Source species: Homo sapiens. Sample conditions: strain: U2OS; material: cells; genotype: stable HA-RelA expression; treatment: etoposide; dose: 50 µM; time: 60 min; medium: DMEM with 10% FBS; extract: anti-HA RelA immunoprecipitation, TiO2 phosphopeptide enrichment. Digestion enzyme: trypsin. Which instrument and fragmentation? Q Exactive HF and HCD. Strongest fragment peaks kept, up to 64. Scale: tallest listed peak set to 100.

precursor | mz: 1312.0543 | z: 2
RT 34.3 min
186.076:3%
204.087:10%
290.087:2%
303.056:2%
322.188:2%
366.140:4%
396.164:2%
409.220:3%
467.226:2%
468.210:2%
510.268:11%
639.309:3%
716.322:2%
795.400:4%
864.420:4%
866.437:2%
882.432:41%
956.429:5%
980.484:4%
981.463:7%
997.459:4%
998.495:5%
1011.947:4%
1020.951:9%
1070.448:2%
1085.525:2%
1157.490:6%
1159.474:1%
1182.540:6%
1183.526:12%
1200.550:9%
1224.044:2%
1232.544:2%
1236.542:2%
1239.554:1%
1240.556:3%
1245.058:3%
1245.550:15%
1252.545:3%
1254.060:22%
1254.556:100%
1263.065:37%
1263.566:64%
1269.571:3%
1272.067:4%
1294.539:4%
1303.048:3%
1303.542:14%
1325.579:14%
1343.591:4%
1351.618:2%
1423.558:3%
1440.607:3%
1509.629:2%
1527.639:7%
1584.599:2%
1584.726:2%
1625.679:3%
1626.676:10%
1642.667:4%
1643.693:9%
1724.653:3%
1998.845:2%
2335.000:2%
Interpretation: QQIDELRDSDS[+79.9663]VC[+57.0215]DSGVETSFR
Confidence: 0.99
Modified residues: phosphorylation on S11 and carbamidomethylation on C13 | Chemical formula: C102H164N31O46PS | Theoretical neutral mass: 2622.0905 Da | Precursor mass error: +1.3 ppm | Share of listed intensity explained: 58% | Protein match: Nuclear factor NF-kappa-B p105 subunit (NFKB1, P19838) | Residues: 913-934 | Neutral mass: 2622.094 Da | Order not fixed by the main ion series: Q1-D8, S11-V12, G16-V17, F21-R22
Peak identities:
| m/z | ion |
|---|---|
| 322.188 | y2 +FR |
| 409.220 | y3 +S |
| 510.268 | y4 +T |
| 639.309 | y5 +E |
| 795.400 | y7 +GV |
| 882.432 | y8 +S |
| 997.459 | y9 +D |
| 1157.490 | y10 +C[+57.0215] |
| 1423.558 | y12 +S[+79.9663]V |
| 998.495 | b8 |
| 1085.525 | b9 +S |
| 1200.550 | b10 +D |
| 864.420 | y8-18 |
| 1325.579 | y12-98 |
| 1440.607 | y13-98 |
| 1527.639 | y14-98 |
| 1642.667 | y15-98 |
| 956.429 | y17-98(2+) |
| 1020.951 | y18-98(2+) |
| 467.226 | b4-18 |
| 468.210 | b4-17 |
| 866.437 | b7-17 |
| 980.484 | b8-18 |
| 981.463 | b8-17 |
| 1182.540 | b10-18 |
| 1183.526 | b10-17 |
| 1269.571 | b11-98 |
| 1643.693 | b14-98 |
| 1724.653 | b14-17 |
| 1263.065 | parent-98(2+) |
| 1303.048 | parent-18(2+) |
| 1303.542 | parent-17(2+) |
| 1263.566 | parent-98(2+) 13C |